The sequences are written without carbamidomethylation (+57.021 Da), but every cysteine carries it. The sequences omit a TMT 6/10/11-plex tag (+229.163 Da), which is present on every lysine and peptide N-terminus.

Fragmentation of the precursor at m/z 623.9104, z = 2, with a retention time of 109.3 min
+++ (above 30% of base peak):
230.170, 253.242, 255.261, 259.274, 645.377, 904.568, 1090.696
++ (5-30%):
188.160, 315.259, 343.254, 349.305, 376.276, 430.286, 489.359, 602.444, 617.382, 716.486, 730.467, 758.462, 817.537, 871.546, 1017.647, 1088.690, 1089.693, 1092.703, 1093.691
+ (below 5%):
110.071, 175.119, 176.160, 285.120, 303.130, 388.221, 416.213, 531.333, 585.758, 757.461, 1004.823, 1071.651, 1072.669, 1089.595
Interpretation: ISTNIIK (confident)
PTMs: only the fixed ones
Chemical formula: C51[13C]8H105N11[15N]2O15
Matched intensity: 43%
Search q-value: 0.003
Residues the ladder does not order: none
Matched peaks:
- 230.170: whole tag
- 285.120: internal STN-H2O
- 303.130: internal STN
- 315.259: a1
- 343.254: b1
- 376.276: y1
- 416.213: internal STNI
- 430.286: b2
- 489.359: y2
- 531.333: b3
- 602.444: y3
- 617.382: a4
- 645.377: b4
- 716.486: y4
- 730.467: a5
- 758.462: b5
- 817.537: y5
- 871.546: b6
- 904.568: y6

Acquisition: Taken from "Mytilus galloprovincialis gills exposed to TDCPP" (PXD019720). This one is from Mytilus galloprovincialis. Cleaved with trypsin. The instrument was LTQ Orbitrap Elite.